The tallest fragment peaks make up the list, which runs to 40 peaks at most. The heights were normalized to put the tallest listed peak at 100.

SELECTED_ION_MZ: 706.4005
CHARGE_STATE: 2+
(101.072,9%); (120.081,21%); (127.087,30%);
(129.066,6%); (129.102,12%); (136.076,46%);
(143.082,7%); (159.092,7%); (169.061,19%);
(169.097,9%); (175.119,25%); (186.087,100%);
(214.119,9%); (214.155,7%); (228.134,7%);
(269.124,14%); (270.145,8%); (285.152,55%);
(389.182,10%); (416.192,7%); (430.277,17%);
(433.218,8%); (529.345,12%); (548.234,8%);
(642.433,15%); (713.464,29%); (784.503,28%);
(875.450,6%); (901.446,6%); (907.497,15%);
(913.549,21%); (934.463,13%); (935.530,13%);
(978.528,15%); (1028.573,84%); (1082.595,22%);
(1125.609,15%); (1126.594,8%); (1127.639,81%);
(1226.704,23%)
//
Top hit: GQVVDEAALVAALR
Reliability: 99%
Calculated monoisotopic mass: 1410.7831 Da
Precursor mass error: +2.4 ppm
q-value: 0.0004
Annotation: imm(Q) = 101.072 | AA internal = 143.082 | b_2-NH3 = 169.061 | y_1 = 175.119 | b_2 = 186.087 | QV internal = 228.134 | b_3 = 285.152 | y_4 = 430.277 | y_5 = 529.345 | y_6 = 642.433 | y_7 = 713.464 | y_8 = 784.503 | y_9 = 913.549 | y_10 = 1028.573 | y_11 = 1127.639 | y_12 = 1226.704

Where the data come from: The sample under study is from Pseudomonas aeruginosa BWHPSA046. Conditions of this sample: strain: PAO1; material: total cell lysate; extract: streptavidin enrichment of desthiobiotin-clicked proteins. The peptides result from digestion with trypsin. The peptides were measured on Q Exactive Plus. Note that fragments of known charge are reported as if singly charged.